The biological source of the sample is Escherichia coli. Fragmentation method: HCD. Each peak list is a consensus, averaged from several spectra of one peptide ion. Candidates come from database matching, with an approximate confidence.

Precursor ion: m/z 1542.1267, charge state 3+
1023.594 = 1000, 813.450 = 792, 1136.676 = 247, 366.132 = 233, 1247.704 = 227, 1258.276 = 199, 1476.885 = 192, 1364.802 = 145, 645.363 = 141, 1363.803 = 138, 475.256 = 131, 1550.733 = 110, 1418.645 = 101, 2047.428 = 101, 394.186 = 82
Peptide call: SYDLPETTSEAELLELIDTLNADN[+0.9840]TIDGILVQLPLPAGIDNVK, 0.30; else SYDLPETTSEAELLELIDTLN[+0.9840]ADNTIDGILVQLPLPAGIDNVK, 0.30
The site of the modification is ambiguous.
Assigned peaks (first sequence):
ion	m/z
y4	475.256
y6 +GI	645.363
y8 +PA	813.450
y10 +PL	1023.594
y11 +L	1136.676
y13 +VQ	1363.803
y14 +L	1476.885
b3 +SYD	366.132
y12-NH3	1247.704
b13-H2O	1418.645
y13 isotope	1364.802